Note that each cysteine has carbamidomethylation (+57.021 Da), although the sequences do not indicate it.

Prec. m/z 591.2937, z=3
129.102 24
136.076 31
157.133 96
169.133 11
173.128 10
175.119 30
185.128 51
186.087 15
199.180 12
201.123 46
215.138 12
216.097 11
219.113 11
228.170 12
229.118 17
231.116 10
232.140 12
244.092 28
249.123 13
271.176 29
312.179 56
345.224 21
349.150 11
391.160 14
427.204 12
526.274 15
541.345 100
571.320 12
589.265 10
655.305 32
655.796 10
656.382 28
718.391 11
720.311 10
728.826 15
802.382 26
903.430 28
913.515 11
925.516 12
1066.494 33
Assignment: DLTEEAEAGSLDPVIGR
Assignment confidence: good, 90%
Mass error: -2.4 ppm | Intensity explained: 29%
Annotation: 175.12 -> y1; 201.12 -> a2; 216.10 -> internal AGS; 229.12 -> b2; 232.14 -> y2; 271.18 -> y5^2+; 345.22 -> y3; 541.35 -> y5; 913.52 -> y9

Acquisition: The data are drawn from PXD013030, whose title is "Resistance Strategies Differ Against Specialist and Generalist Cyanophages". Conditions of this sample: organism: Synechococcus; treatment: cyanophage infection. Enzyme used for proteolysis: trypsin. Acquired on Q Exactive with HCD.